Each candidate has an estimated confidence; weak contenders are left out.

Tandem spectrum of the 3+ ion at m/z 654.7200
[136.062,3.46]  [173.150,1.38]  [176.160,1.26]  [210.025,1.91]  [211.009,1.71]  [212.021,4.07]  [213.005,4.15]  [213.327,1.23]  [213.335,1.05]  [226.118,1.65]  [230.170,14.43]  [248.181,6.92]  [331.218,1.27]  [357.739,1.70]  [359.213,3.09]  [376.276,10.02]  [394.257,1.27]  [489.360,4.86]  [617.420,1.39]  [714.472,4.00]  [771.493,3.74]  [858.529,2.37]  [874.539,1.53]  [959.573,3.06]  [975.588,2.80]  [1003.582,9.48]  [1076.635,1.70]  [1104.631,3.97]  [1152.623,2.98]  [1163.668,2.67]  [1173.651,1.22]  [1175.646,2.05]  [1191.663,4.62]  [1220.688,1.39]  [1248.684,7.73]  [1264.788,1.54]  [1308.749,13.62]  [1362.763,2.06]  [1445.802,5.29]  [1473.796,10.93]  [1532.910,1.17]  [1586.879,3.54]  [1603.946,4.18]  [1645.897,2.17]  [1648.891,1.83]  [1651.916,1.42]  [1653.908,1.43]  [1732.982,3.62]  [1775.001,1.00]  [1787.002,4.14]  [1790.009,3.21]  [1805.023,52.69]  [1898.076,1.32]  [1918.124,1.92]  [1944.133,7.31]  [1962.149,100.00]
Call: [TMT6plex]-EAK[TMT6plex]SETSGPQIK[TMT6plex] - confident, 99%
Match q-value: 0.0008
Organism: Homo sapiens
Measured neutral mass: 1961.138 Da
Peak assignments:
[136.062,3.46](n/a)  [173.150,1.38](n/a)  [176.160,1.26](n/a)  [210.025,1.91](n/a)  [211.009,1.71](n/a)  [212.021,4.07](n/a)  [213.005,4.15](n/a)  [213.327,1.23](n/a)  [213.335,1.05](n/a)  [226.118,1.65](n/a)  [230.170,14.43](cleaved tag)  [248.181,6.92](n/a)  [331.218,1.27](a1+)  [357.739,1.70](y4++)  [359.213,3.09](b1+)  [376.276,10.02](y1+)  [394.257,1.27](b3++)  [489.360,4.86](y2+)  [617.420,1.39](y3+)  [714.472,4.00](y4+)  [771.493,3.74](y5+)  [858.529,2.37](y6+)  [874.539,1.53](b4+)  [959.573,3.06](y7+)  [975.588,2.80](a5+)  [1003.582,9.48](b5+)  [1076.635,1.70](a6+)  [1104.631,3.97](b6+)  [1152.623,2.98](n/a)  [1163.668,2.67](a7+)  [1173.651,1.22](b7-H2O+)  [1175.646,2.05](y9+)  [1191.663,4.62](b7+)  [1220.688,1.39](a8+)  [1248.684,7.73](b8+)  [1264.788,1.54](n/a)  [1308.749,13.62](n/a)  [1362.763,2.06](n/a)  [1445.802,5.29](a10+)  [1473.796,10.93](b10+)  [1532.910,1.17](y10+)  [1586.879,3.54](b11+)  [1603.946,4.18](y11+)  [1645.897,2.17](n/a)  [1648.891,1.83](n/a)  [1651.916,1.42](n/a)  [1653.908,1.43](n/a)  [1732.982,3.62](n/a)  [1775.001,1.00](n/a)  [1787.002,4.14](n/a)  [1790.009,3.21](n/a)  [1805.023,52.69](n/a)  [1898.076,1.32](n/a)  [1918.124,1.92](n/a)  [1944.133,7.31](n/a)  [1962.149,100.00](prec+)

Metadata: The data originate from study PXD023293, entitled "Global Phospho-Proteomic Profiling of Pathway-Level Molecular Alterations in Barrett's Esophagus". This one is from Homo sapiens. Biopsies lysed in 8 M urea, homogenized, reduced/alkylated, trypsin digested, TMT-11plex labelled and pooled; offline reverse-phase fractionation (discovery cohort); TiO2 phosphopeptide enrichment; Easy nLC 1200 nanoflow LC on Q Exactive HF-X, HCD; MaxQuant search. Peptides were produced with trypsin as the protease. The mass spectrometer was Q Exactive HF-X. Fragment m/z values are singly charged equivalents where a charge could be assigned, and as recorded otherwise.